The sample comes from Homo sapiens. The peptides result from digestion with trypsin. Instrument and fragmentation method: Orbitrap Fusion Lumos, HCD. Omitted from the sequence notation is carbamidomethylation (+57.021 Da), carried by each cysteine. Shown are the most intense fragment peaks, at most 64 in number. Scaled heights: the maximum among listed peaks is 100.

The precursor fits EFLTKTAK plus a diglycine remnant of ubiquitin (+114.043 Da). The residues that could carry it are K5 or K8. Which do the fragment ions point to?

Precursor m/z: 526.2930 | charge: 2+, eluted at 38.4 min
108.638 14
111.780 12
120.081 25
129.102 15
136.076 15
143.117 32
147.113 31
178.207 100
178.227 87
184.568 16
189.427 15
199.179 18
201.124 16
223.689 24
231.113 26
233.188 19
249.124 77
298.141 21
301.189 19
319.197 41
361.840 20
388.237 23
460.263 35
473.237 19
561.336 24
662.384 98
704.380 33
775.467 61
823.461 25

Take y1 at 147.113 and y3 at 319.197: this evidence fits K5 and not K8. It sits on K5: EFLTK[GG]TAK.

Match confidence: high
Annotated peaks:
mz,ion
120.081,imm. F
129.102,y1-H2O
147.113,y1
201.124,y2-NH3
249.124,a2
301.189,y3-H2O
319.197,y3
388.237,y6++
473.237,b4-H2O
561.336,y4
662.384,y5
775.467,y6